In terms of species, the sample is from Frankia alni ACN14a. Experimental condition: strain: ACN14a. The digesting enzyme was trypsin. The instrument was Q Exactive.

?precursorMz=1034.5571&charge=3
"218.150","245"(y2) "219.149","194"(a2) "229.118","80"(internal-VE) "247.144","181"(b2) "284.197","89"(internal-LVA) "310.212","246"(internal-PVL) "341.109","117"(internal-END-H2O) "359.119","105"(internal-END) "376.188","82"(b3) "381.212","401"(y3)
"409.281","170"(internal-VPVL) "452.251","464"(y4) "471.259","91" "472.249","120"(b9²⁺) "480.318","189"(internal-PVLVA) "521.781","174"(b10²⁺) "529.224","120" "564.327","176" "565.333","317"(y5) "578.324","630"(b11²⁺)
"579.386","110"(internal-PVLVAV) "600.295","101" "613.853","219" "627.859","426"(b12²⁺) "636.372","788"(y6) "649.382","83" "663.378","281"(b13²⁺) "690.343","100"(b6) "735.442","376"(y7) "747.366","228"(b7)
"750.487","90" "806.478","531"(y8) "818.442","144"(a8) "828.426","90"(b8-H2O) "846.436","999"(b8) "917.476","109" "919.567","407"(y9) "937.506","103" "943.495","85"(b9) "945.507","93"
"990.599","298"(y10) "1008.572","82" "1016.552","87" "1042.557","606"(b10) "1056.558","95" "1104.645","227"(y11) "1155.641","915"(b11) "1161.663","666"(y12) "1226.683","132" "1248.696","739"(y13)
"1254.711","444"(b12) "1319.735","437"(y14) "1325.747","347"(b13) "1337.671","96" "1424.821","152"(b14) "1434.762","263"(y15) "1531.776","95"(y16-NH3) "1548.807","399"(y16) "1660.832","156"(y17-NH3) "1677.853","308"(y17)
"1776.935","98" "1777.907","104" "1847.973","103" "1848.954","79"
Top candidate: VFEEGKGVPVLVAVENDASGNALAVALAYAK
How sure: almost certain
Formula: C140H225N35O44
Calculated mass: 3100.6445 Da
Share of listed intensity explained: 87%
Protein match: Ketol-acid reductoisomerase (NADP(+)) (ilvC, Q0RDI8)
Position in protein: 140-170
Organism: Frankia alni
Observed mass: 3100.649 Da
Residues the ladder does not order: V1-F2, E4-K6, A30-K31